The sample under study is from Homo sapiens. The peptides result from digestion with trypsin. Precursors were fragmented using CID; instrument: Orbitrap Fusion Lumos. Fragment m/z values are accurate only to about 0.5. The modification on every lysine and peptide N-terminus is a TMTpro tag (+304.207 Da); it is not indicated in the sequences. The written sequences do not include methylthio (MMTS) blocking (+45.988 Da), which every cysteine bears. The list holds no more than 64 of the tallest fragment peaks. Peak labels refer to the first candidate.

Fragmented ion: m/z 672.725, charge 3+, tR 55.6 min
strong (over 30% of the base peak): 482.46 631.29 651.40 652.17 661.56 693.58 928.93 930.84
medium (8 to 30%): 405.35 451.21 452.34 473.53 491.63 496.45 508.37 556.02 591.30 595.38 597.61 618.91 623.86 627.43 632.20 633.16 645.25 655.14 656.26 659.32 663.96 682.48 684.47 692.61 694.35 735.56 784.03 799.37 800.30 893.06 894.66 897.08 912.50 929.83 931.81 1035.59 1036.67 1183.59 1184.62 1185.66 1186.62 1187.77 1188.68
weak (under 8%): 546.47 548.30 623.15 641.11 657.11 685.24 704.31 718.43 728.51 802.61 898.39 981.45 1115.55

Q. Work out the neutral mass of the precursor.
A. By the relation M = (m/z − 1.00728) × 3, M is 2015.153 Da.

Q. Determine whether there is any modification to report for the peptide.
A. No modifications to list.

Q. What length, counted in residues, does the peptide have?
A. It contains 15 residues.

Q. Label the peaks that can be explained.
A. 693.58: y11++; 631.29: b4; 482.46: y7-H2O++; 491.63: y7++; 1035.59: b8; 1036.67: b8 iso1; 682.48: y4; 451.21: y1; 632.20: b4 iso1; 595.38: y3; 645.25: y10++; 508.37: y2; 548.30: y8++; 728.51: b5; 981.45: y7

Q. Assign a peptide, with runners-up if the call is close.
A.
1) SPAAPPPLPTTSSGK	0.99

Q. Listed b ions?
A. b4, b5 and b8.

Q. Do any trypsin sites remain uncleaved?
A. Missed cleavages: none.